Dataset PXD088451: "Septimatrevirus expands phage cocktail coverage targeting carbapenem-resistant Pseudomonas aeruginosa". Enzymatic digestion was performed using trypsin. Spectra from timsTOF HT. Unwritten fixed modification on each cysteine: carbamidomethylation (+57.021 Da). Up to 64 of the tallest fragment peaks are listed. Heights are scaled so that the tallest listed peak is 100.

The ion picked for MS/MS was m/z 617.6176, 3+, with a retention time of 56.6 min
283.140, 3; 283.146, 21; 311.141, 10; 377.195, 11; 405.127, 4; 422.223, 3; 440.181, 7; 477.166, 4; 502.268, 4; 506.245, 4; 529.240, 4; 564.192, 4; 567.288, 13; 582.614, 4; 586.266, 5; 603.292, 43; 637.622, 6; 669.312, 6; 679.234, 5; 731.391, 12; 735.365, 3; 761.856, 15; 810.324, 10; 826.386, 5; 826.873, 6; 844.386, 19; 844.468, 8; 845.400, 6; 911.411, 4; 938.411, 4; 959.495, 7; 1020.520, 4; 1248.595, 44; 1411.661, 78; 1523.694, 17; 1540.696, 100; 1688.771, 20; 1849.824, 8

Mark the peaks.
y(3) 377.195
y(4) 506.245
y(5) 603.292
y(6) 731.391
y(7) 844.468
y(8) 959.495
y(10)^2 567.288
y(11) 1248.595
y(12) 1411.661
y(13) 1540.696
y(14)^2 844.386
b(2) 311.141
b(3) 440.181
y(5)-NH3 586.266
y(13)-NH3 1523.694
y(13)-H2O^2 761.856
a(2) 283.146
DSSD internal 405.127

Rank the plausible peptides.
* YFEYDSSDLKPEAMR, probability 0.99

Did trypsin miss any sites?
Zero.

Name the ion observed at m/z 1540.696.
The peak at m/z 1540.696 is assigned to y(13), which represents the last 13 residues (EYDSSDLKPEAMR), charge 1+.